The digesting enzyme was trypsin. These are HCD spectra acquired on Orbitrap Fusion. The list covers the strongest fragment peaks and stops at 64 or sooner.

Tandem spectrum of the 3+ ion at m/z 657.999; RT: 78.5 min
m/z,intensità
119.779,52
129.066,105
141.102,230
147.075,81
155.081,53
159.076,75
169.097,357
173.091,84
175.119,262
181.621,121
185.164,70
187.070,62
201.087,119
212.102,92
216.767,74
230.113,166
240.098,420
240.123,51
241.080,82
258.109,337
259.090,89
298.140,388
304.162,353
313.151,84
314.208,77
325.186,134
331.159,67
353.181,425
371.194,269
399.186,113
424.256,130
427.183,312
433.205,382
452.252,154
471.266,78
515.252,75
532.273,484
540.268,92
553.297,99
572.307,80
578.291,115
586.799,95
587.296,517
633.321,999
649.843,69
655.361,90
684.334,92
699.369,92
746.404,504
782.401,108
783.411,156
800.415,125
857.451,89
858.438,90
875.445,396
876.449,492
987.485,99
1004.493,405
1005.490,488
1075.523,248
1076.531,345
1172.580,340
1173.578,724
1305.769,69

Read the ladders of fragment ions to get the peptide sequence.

For the precursor at m/z 657.999 in charge state 3+, the neutral mass is 1970.975 Da.

Starting from water plus a proton (19.018), the y series reads from the C-terminus:
y1 175.119: +156.101 = R
y2 304.162: +129.043 = E
y3 433.205: +129.043 = E
y4 532.273: +99.068 = V
y5 633.321: +101.048 = T
y6 746.404: +113.083 = L/I
y7 875.445: +129.041 = E
y8 1004.493: +129.048 = E
y9 1075.523: +71.030 = A
y10 1172.580: +97.057 = P
From: last y ion; to: whole peptide (MH+); difference: 799.40 = an unread stretch

We read the b series from the N-terminus, starting from a proton (1.007):
b2 258.109: +257.102 = a gap consistent with A + W, or E + Q
b3 371.194: +113.085 = L/I
b(n) 699.369: +328.175 = an unread stretch
b(n) 800.415: +101.046 = T

The steps fix (257.102 Da)L(328.175 Da)TPAEELTVEER, where a mass stands for residues that they leave open. Read L as L or I.

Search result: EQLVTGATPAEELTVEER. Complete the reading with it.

257.102: EQ, 257.101 by calculation
328.175: VTGA, 328.175 by calculation
Calculated mass 1970.980 Da; observed 1970.975 Da.

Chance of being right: 99%
Peak annotations: internal GA (129.066) | internal PA-CO (141.102) | internal AT-H2O (155.081) | internal TG (159.076) | internal PA (169.097) | internal AT (173.091) | y1 (175.119) | internal AE (201.087) | a2 (230.113) | b2-H2O (240.098) | b2-NH3 (241.080) | b2 (258.109) | internal PAE (298.140) | y2 (304.162) | internal LVT (314.208) | internal TGAT (331.159) | b3-H2O (353.181) | b3 (371.194) | internal TPAE (399.186) | internal PAEE (427.183) | y3 (433.205) | b4-H2O (452.252) | y4-NH3 (515.252) | y4 (532.273) | internal PAEEL (540.268) | b5-H2O (553.297) | y10^2+ (586.799) | y5 (633.321) | b7 (699.369) | y6 (746.404) | b8-H2O (782.401) | b8 (800.415) | y7 (875.445) | y8 (1004.493) | y8 13C (1005.490) | y9 (1075.523) | y10 (1172.580)